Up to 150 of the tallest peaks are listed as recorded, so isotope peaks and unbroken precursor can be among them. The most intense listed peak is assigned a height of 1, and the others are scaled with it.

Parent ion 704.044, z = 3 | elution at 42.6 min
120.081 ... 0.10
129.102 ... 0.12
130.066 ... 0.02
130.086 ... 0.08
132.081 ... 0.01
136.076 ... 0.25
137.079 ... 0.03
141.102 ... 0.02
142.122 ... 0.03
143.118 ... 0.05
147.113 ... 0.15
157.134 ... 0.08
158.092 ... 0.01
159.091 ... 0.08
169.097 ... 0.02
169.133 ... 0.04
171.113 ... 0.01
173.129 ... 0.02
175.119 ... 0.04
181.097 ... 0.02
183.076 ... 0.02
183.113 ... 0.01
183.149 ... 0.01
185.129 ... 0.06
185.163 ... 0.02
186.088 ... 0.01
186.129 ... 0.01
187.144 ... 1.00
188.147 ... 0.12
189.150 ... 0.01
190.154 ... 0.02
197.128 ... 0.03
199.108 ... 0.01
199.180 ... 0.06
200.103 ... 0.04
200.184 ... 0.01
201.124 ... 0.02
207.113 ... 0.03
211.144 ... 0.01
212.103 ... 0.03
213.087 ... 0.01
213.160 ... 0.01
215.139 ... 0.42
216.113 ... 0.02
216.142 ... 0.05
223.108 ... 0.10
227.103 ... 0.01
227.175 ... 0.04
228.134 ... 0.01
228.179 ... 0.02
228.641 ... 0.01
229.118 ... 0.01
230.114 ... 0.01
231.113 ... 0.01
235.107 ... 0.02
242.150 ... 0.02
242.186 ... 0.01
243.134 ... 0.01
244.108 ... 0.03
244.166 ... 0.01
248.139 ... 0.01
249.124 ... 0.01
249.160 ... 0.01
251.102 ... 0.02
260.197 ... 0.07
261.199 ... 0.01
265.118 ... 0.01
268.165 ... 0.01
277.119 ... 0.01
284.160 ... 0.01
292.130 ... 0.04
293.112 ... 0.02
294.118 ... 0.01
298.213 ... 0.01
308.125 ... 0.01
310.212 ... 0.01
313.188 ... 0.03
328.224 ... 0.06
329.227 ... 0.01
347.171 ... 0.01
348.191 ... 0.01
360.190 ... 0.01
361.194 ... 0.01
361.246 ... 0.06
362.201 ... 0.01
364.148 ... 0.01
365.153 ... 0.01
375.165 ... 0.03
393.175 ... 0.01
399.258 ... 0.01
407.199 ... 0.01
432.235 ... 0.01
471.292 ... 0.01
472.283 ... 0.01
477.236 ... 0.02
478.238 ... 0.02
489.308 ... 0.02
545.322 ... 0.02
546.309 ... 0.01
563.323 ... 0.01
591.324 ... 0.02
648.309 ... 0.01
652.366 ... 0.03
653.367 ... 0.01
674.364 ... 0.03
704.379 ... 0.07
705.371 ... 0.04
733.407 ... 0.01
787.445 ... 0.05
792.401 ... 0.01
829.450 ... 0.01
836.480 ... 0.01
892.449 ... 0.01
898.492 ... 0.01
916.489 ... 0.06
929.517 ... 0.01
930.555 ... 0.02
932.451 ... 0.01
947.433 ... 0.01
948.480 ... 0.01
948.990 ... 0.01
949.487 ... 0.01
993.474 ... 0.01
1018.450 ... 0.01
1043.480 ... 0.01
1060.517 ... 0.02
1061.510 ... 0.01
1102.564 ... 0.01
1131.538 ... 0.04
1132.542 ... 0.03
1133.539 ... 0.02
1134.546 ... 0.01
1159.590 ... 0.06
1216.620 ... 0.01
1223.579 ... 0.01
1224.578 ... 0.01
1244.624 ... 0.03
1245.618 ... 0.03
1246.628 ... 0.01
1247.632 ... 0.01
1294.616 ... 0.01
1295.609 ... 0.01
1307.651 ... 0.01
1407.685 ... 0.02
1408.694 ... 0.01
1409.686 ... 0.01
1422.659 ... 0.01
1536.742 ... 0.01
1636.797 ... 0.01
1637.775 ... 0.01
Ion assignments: y1 at 147.11; y2 at 260.20; y3 at 361.25; y4 at 489.31; y5 at 652.37; y7 at 836.48; y13^2 at 792.40; y16^2 at 948.48; b2 at 215.14; b3 at 328.22; b4 at 399.26; b10 at 1159.59; y1-H2O at 129.10; y1-NH3 at 130.09; y2-H2O at 242.19; y4-H2O at 471.29; y4-NH3 at 472.28; b2-H2O at 197.13; b3-H2O at 310.21; a2 at 187.14; internal-LA-CO at 157.13; internal-LA at 185.13; internal-LL-CO at 199.18; internal-AQ at 200.10; internal-QT-H2O at 212.10; internal-LL at 227.18; internal-QT at 230.11; internal-FE-CO at 249.12; internal-FE at 277.12; internal-YQ at 292.13; internal-LLA at 298.21; internal-LAQ at 313.19; internal-AQF at 347.17; internal-AIY at 348.19; internal-YQT-H2O at 375.17; internal-YQT at 393.18; Imm-F at 120.08; Imm-Y at 136.08; Imm-Y+i at 137.08; a2+i at 188.15; a2+2i at 189.15; internal-LL-CO+i at 200.18; b2+i at 216.14; internal-LL+i at 228.18; y2+i at 261.20; b3+i at 329.23; y5+i at 653.37
Potential peptides:
  TLLAQFEAERDAIYQTIK 99%
Molecular formula: C95H152N24O30
Calculated monoisotopic mass: 2109.1106 Da
Share of listed intensity explained: 64%
Bond coverage: 11 of 17
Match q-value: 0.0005
Order not shown by the fragments: T1-L2, F6-R10, A12-I13

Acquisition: Proteins were cut into peptides with trypsin. The instrument was Q Exactive HF, and the fragmentation method was HCD.